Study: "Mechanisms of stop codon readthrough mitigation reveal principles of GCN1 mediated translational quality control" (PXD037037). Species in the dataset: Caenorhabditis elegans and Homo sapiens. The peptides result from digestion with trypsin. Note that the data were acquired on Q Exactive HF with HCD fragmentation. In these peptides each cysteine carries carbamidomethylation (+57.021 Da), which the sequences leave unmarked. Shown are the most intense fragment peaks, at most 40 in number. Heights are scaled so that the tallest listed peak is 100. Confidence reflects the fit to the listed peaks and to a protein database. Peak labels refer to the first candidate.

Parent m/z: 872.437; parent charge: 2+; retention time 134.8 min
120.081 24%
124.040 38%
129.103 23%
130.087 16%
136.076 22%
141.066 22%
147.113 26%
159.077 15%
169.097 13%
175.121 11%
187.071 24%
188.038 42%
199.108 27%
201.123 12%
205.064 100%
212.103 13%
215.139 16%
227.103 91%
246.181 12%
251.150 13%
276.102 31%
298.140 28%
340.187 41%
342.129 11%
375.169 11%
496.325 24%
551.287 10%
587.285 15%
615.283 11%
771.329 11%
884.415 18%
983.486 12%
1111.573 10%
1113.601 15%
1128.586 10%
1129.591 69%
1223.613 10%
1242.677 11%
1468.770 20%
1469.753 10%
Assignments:
y1-H2O+	129.103
y1-NH3+	130.087
Y immonium	136.076
b2-CH4SO+	141.066
y1+	147.113
b2+	205.064
b3-CH4SO+	212.103
y2+	246.181
b3+	276.102
APE internal	298.140
PEL internal	340.187
y4+	496.325
b6-CH4SO+	551.287
a6+	587.285
b6+	615.283
P(+15.99)EDLYH internal	771.329
y9-H2O+	1111.573
y9+	1129.591
y10+	1242.677
y12+	1468.770
Top candidate: GM(+15.99)APELP(+15.99)EDLYHLVK
Confidence in the match: low
Other contenders: none in contention
Precursor neutral mass: 1742.859 Da